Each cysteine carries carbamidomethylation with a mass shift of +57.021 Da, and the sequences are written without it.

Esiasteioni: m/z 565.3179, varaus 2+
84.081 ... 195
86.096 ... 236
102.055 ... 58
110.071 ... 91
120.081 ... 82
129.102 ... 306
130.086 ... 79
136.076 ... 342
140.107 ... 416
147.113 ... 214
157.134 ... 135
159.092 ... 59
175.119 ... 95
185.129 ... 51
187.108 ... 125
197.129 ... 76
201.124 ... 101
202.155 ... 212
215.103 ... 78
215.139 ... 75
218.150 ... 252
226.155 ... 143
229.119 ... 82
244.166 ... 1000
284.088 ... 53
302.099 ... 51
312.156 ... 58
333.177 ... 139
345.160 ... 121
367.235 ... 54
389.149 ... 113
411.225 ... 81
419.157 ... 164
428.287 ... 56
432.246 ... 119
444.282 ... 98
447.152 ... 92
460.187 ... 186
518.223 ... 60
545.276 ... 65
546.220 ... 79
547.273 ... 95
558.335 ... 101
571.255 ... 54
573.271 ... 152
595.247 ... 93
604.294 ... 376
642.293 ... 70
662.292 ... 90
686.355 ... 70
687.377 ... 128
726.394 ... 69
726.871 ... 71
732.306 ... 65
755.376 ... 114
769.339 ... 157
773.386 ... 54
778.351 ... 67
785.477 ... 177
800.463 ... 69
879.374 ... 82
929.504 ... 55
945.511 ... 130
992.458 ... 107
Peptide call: K[Propionyl]CDLISIPK - likely; or [Propionyl]-KCDLISIPK - long shot
Localization is not certain.
From protein: Coronin-1C (CORO1C, Q9ULV4) | Residues: 419-427 | Precursor neutral mass: 1128.621 Da
Assigned peaks (best match):
y1: 147.113
y2: 244.166
y4: 444.282
y7: 785.477
y8: 945.511
b2: 345.160
b3: 460.187
b4: 573.271
b5: 686.355
b6: 773.386
y1-H2O: 129.102
y1-NH3: 130.086
y2-H2O: 226.155
b6-H2O: 755.376
a1: 157.134
a4: 545.276
internal CDL: 389.149
imm K-NH3: 84.081
imm L/I: 86.096

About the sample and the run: The study's record names Escherichia coli and Homo sapiens. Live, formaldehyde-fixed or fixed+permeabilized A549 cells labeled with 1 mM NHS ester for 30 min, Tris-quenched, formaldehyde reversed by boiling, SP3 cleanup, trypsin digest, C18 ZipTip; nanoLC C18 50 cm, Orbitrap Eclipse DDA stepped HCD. Sample conditions: strain: A549; material: cells; treatment: no fixation; dose: 1 mM labeling reagent; time: 30 min labeling; medium: Ham's F-12K with 10% FBS. The digestion used trypsin. Acquisition: HCD on Orbitrap Eclipse.